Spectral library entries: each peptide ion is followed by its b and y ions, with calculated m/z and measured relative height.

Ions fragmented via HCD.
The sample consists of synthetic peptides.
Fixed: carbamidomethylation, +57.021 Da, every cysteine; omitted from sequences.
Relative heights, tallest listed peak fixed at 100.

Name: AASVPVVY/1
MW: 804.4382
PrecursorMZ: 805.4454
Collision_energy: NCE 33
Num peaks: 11
143.081 16 b2
182.081 10 y1
230.114 49 b3
281.150 98 y2
329.182 11 b4
380.218 7 y3
426.235 12 b5
477.271 100 y4
525.303 9 b6
576.339 3 y5
624.372 1 b7

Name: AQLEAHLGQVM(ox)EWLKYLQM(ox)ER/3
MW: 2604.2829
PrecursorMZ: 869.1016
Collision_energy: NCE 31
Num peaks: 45
175.119 19 y1
200.103 100 b2
304.162 5 y2
313.187 26 b3
442.230 12 b4
474.749 3 b9 2+
492.253 14 y7 2+
513.267 8 b5
524.283 3 b10 2+
548.795 4 y8 2+
579.255 16 y4
597.800 4 b11 2+
641.834 8 y9 2+
650.326 28 b6
662.322 6 b12 2+
692.340 25 y5
706.356 3 y10 2+
755.361 5 b13 2+
763.410 22 b7
779.873 5 y11 2+
811.903 2 b14 2+
820.431 9 b8
829.407 5 y12 2+
855.403 51 y6
875.951 1 b15 2+
893.437 1 y13 2+
921.948 19 y14 2+
948.490 16 b9
957.483 3 b16 2+
978.490 13 y15 2+
983.498 46 y7
1014.025 1 b17 2+
1047.019 15 y16 2+
1082.537 8 y17 2+
1096.582 16 y8
1147.059 8 y18 2+
1194.594 4 b11
1203.601 6 y19 2+
1282.661 7 y9
1323.636 11 b12
1411.704 3 y10
1509.715 3 b13
1558.739 3 y11
1622.800 2 b14
1657.808 1 y12

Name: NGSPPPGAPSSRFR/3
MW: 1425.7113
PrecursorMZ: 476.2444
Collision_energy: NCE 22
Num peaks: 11
172.072 10 b2
175.119 1 y1
259.104 9 b3
439.236 1 y8 2+
487.762 9 y9 2+
536.288 19 y10 2+
584.815 100 y11 2+
628.331 9 y12 2+
652.353 1 y5
656.841 3 y13 2+
974.517 1 y9

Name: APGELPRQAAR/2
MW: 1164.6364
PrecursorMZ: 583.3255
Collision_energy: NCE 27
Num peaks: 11
169.097 8 b2
175.119 72 y1
349.706 7 y6 2+
355.161 10 b4
406.248 100 y7 2+
445.252 7 y4
468.245 20 b5
499.281 34 y9 2+
547.807 23 y10 2+
721.399 6 b7
991.532 61 b10

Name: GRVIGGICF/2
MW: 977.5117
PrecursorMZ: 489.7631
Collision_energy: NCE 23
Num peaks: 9
166.086 100 y1
326.117 59 y2
327.208 10 b7 2+
407.224 22 b8 2+
426.282 11 b4
540.325 6 b6
553.244 5 y5
653.409 96 b7
813.440 61 b8

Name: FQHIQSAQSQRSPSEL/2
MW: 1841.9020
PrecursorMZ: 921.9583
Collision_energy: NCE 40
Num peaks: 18
132.102 1 y1
276.134 8 b2
348.177 2 y3
413.193 100 b3
445.229 11 y4
526.277 9 b4
532.261 3 y5
654.336 3 b5
688.362 7 y6
784.395 3 y14 2+
816.421 5 y7
903.453 11 y8
1031.512 8 y9
1102.549 13 y10
1189.581 32 y11
1317.639 56 y12
1430.723 26 y13
1567.782 8 y14

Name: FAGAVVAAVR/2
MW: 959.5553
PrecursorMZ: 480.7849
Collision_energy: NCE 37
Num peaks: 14
175.119 23 y1
219.113 31 b2
258.169 1 y5 2+
274.187 3 y2
276.134 38 b3
345.224 8 y3
347.171 9 b4
416.262 27 y4
446.240 1 b5
515.330 56 y5
614.398 39 y6
685.436 12 y7
742.457 100 y8
813.494 35 y9

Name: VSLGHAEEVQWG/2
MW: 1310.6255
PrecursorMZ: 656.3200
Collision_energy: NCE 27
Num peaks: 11
187.108 5 b2
262.119 50 y2
390.177 4 y3
412.201 9 b8 2+
494.272 6 b5
525.764 8 b10 2+
565.309 6 b6
694.352 6 b7
823.394 31 b8
922.463 38 b9
1050.521 100 b10

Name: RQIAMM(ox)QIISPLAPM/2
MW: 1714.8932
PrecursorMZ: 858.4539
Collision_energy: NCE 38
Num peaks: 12
150.058 5 y1
247.111 100 y2
318.148 8 y3
438.215 11 b7 2+
469.288 5 b4
494.757 7 b8 2+
600.329 10 b5
747.364 8 b6
875.423 19 b7
988.507 9 b8
1101.591 8 b9
1188.623 9 b10

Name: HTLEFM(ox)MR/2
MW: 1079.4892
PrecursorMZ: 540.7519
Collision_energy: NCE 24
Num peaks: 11
175.119 7 y1
239.114 93 b2
352.198 5 b3
472.222 4 y7 2+
481.241 9 b4
600.263 16 y4
628.309 3 b5
729.306 24 y5
775.344 3 b6
842.390 100 y6
943.438 77 y7

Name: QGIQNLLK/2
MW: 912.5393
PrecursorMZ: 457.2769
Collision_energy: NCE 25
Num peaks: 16
147.113 97 y1
186.087 11 b2
260.197 52 y2
299.171 32 b3
308.195 12 y5 2+
364.737 23 y6 2+
373.281 26 y3
393.248 1 y7 2+
427.230 3 b4
487.324 100 y4
541.273 4 b5
615.382 86 y5
654.357 5 b6
728.466 25 y6
767.441 6 b7
785.488 33 y7

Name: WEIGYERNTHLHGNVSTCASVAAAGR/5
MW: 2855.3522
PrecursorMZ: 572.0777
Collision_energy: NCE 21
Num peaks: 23
175.119 3 y1
187.611 2 y4 2+
223.130 10 y5 2+
232.140 7 y2
272.664 7 y6 2+
303.178 18 y3
316.129 5 b2
374.215 46 y4
445.252 100 y5
544.320 23 y6
575.270 9 b9 2+
602.961 5 b15 3+
631.352 18 y7
631.971 4 b16 3+
632.309 7 y13 2+
665.654 7 b17 3+
700.341 4 b11 2+
702.389 6 y8
718.997 8 b18 3+
742.676 12 b19 3+
771.687 18 b20 3+
947.453 3 b16 2+
997.977 3 b17 2+

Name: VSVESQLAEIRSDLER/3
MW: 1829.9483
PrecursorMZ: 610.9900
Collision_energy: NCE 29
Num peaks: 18
175.119 10 y1
187.108 26 b2
286.176 2 b3
415.219 4 b4
417.246 9 y3
444.749 6 y7 2+
509.270 6 y8 2+
532.273 2 y4
544.788 11 y9 2+
601.330 14 y10 2+
630.309 6 b6
665.360 14 y11 2+
708.876 84 y12 2+
743.393 4 b7
773.397 100 y13 2+
814.430 3 b8
822.931 66 y14 2+
866.447 76 y15 2+